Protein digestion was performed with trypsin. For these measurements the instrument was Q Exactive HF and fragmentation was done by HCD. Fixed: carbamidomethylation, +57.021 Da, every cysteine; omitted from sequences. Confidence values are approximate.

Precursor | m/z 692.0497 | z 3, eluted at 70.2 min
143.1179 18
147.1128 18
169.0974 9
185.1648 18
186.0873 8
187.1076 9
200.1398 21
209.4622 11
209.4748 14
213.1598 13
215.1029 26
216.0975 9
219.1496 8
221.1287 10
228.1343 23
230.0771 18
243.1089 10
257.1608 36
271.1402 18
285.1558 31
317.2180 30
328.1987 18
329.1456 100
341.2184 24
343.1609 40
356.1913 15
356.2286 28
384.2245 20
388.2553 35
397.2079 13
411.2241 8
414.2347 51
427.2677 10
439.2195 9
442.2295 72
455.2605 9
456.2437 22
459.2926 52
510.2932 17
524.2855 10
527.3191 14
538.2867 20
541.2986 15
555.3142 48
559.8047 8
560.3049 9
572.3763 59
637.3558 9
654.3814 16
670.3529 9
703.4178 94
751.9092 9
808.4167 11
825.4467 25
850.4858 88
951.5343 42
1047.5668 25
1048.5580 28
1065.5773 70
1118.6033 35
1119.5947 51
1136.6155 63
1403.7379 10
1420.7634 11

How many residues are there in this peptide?
It has 21 residues.

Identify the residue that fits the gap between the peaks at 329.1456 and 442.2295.
The two peaks differ by 113.0839; this matches leucine or isoleucine (L/I), residue mass 113.0841.

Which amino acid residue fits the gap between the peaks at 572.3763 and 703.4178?
A gap of 131.0415 fits methionine (M), residue mass 131.0405.

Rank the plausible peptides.
  VDNLIVGGGIANTFMLAAGLK (99%)

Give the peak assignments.
y1: 147.1128
y3: 317.2180
y4: 388.2553
y5: 459.2926
y6: 572.3763
y7: 703.4178
y8: 850.4858
y9: 951.5343
y10: 1065.5773
y11: 1136.6155
y15: 1420.7634
b2: 215.1029
b3: 329.1456
b4: 442.2295
b5: 555.3142
b6: 654.3814
b9: 825.4467
y10-H2O: 1047.5668
y10-NH3: 1048.5580
y10-H2O^2: 524.2855
y11-H2O: 1118.6033
y11-NH3: 1119.5947
y11-H2O^2: 559.8047
y15-NH3: 1403.7379
y16-NH3^2: 751.9092
b5-NH3: 538.2867
b6-NH3: 637.3558
b9-NH3: 808.4167
a2: 187.1076
a4: 414.2347
a5: 527.3191
internal IV-CO: 185.1648
internal AN: 186.0873
internal NL-CO: 200.1398
internal IV: 213.1598
internal NT: 216.0975
internal NL: 228.1343
internal DN: 230.0771
internal VGGG: 271.1402
internal GGGI: 285.1558
internal NLI: 341.2184
internal DNL: 343.1609
internal GIAN: 356.1913
internal DNLI: 456.2437
y11-H2O^2+i: 560.3049

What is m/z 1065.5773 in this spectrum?
The peak at m/z 1065.5773 is assigned to y10, which represents the last 10 residues (NTFMLAAGLK), charge 1+.

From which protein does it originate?
Phosphoglycerate kinase, chromosomal (cbbKC, P50319), residues 229 to 249 (not unique: other genes encoding it, 1).